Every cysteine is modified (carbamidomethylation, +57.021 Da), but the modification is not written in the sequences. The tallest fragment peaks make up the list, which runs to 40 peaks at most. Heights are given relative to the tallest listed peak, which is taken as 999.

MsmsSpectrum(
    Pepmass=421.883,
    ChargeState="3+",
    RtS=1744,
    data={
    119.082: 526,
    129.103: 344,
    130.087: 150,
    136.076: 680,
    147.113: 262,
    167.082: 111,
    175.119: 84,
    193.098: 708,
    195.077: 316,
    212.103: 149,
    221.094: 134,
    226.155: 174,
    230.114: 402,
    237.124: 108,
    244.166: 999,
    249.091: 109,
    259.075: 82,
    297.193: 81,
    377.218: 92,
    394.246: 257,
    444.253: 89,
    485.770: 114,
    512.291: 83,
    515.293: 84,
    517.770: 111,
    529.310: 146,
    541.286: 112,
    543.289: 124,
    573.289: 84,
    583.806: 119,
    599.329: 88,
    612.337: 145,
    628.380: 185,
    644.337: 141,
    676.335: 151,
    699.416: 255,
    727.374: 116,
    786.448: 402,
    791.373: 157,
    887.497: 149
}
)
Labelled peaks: 147.113: y1, 244.166: y2, 529.310: y4, 628.380: y5, 699.416: y6, 786.448: y7, 887.497: y8, 444.253: y8++, 517.770: y9++, 230.114: b2, 129.103: y1-H2O, 130.087: y1-NH3, 226.155: y2-H2O, 485.770: y9-CH4SO++, 573.289: y10-NH3++, 212.103: b2-H2O, 221.094: internal M(ox)T-CO, 249.091: internal M(ox)T
Potential peptides: {"TQM(ox)TSAVREPK": "99%"}
Calculated monoisotopic mass: 1262.6289 Da
Cleavages seen: 8 of 10
Species: Homo sapiens

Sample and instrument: The biological material was derived from Homo sapiens. Sample conditions: strain: HEK293T; material: cells; method: Q Exactive, data-dependent MS/MS. Protease for the digest: trypsin. Fragmentation = HCD.